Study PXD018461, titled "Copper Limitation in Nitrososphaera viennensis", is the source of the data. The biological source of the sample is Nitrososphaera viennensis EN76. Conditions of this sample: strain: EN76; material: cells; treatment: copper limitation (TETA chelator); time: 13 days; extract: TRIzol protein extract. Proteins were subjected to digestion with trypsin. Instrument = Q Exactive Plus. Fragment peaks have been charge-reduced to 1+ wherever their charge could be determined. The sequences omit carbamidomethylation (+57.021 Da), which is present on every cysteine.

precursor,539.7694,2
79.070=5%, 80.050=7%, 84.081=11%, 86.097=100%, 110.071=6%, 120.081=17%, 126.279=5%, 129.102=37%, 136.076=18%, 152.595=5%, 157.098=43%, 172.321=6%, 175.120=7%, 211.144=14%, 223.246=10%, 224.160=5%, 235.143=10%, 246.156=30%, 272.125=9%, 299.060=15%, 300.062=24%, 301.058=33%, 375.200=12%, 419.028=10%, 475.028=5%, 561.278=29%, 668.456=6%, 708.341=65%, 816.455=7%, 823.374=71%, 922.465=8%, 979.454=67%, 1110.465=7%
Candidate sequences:
1. VGVDFWEAR (99%)
PTMs: none; Formula: C50H71N13O14; Monoisotopic mass: 1077.5243 Da; Precursor mass error: -0.1 ppm; Explained intensity: 55%; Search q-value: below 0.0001; Species: Nitrososphaera viennensis; Neutral mass: 1077.524 Da; Residues whose order the peaks leave open: none
Peak annotations:
79.070=5% (n/a), 80.050=7% (n/a), 84.081=11% (n/a), 86.097=100% (n/a), 110.071=6% (n/a), 120.081=17% (F immonium), 126.279=5% (n/a), 129.102=37% (a2), 136.076=18% (n/a), 152.595=5% (n/a), 157.098=43% (b2), 172.321=6% (n/a), 175.120=7% (y1), 211.144=14% (n/a), 223.246=10% (n/a), 224.160=5% (n/a), 235.143=10% (n/a), 246.156=30% (y2), 272.125=9% (int. GVD), 299.060=15% (n/a), 300.062=24% (n/a), 301.058=33% (n/a), 375.200=12% (y3), 419.028=10% (n/a), 475.028=5% (n/a), 561.278=29% (y4), 668.456=6% (n/a), 708.341=65% (y5), 816.455=7% (n/a), 823.374=71% (y6), 922.465=8% (n/a), 979.454=67% (y8), 1110.465=7% (n/a)